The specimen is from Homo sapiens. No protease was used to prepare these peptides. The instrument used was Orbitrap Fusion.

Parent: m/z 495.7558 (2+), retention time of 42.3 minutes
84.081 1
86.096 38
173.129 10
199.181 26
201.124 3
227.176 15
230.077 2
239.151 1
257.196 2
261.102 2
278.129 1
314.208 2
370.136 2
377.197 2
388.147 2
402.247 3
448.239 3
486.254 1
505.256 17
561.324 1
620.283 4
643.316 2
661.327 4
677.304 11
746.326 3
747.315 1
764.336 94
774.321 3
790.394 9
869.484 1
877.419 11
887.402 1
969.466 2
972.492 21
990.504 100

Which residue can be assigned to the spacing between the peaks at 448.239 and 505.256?
Difference 57.017, in line with glycine (G) (residue mass 57.021).

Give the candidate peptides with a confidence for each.
LLSGDGAVRC (99%)

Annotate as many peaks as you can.
immonium L/I (86.096); int(LS-28) (173.129); a2 (199.181); int(LS) (201.124); b2 (227.176); int(GDG) (230.077); y2-17 (261.102); y2 (278.129); b3 (314.208); y3 (377.197); y4 (448.239); b5 (486.254); y5 (505.256); y6 (620.283); y7 (677.304); y8-18 (746.326); y8-17 (747.315); y8 (764.336); b9 (869.484); y9 (877.419); prec (990.504)

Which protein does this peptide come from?
Dipeptidyl peptidase 1 (CTSC, P53634), residues 15 to 24.

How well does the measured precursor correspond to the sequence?
Theoretical m/z 495.7555; mass error +0.6 ppm.

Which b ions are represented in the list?
b2, b3, b5 and b9.

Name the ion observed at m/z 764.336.
The peak at m/z 764.336 is the ion y8, which here means the last 8 residues (SGDGAVRC), charge 1+.